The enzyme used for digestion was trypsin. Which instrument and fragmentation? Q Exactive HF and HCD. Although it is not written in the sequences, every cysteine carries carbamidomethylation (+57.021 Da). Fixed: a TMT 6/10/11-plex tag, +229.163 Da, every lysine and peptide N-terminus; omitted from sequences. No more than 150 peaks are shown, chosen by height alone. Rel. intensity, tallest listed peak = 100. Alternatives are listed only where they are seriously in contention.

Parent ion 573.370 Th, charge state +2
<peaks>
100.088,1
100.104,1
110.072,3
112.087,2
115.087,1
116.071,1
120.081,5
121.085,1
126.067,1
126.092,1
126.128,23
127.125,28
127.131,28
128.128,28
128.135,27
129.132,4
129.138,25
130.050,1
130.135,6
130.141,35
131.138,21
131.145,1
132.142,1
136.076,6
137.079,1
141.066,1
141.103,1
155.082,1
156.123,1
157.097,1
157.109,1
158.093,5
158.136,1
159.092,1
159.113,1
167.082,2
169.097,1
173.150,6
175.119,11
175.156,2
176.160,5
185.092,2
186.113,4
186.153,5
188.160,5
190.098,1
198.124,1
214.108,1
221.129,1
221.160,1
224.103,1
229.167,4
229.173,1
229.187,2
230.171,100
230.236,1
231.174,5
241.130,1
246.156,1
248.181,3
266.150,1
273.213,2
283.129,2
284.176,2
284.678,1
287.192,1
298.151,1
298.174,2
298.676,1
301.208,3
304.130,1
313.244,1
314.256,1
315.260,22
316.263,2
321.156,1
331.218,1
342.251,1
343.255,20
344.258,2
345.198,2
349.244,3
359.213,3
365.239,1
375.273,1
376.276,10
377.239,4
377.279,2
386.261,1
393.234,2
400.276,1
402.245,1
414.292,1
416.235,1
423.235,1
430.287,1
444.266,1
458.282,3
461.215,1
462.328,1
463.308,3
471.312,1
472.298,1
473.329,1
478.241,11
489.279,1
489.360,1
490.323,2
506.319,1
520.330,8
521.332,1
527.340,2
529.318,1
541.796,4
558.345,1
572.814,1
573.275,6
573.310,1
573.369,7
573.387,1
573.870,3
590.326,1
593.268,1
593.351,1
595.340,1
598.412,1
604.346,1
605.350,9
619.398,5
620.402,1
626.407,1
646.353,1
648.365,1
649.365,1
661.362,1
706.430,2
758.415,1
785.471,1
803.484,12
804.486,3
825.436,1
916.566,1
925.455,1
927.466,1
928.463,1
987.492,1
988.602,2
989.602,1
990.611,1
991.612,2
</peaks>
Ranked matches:
1. LPSVGSK - almost certain
Calculated monoisotopic mass: 1144.7222 Da
Matched intensity: 69%
Bonds covered: 6 of 6
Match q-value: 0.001
Measured neutral mass: 1144.725 Da
Residues whose order the peaks leave open: none
Assignments: reporter ion (126.128) | reporter ion (127.125) | reporter ion (127.131) | reporter ion (128.128) | reporter ion (128.135) | reporter ion (129.132) | reporter ion (129.138) | reporter ion (130.135) | reporter ion (130.141) | reporter ion (131.138) | reporter ion (131.145) | reporter ion 13C (132.142) | whole tag (230.171) | whole tag 13C (231.174) | a1 (315.260) | a1 13C (316.263) | b1 (343.255) | b1 13C (344.258) | y1 (376.276) | y1 13C (377.279) | y6^2+ (402.245) | y2 (463.308) | y3 (520.330) | y3 13C (521.332) | b3 (527.340) | parent^2+ (573.369) | parent^2+ 13C (573.870) | a4 (598.412) | y4 (619.398) | y4 13C (620.402) | b4 (626.407) | y5 (706.430) | y6-H2O (785.471) | y6 (803.484) | y6 13C (804.486)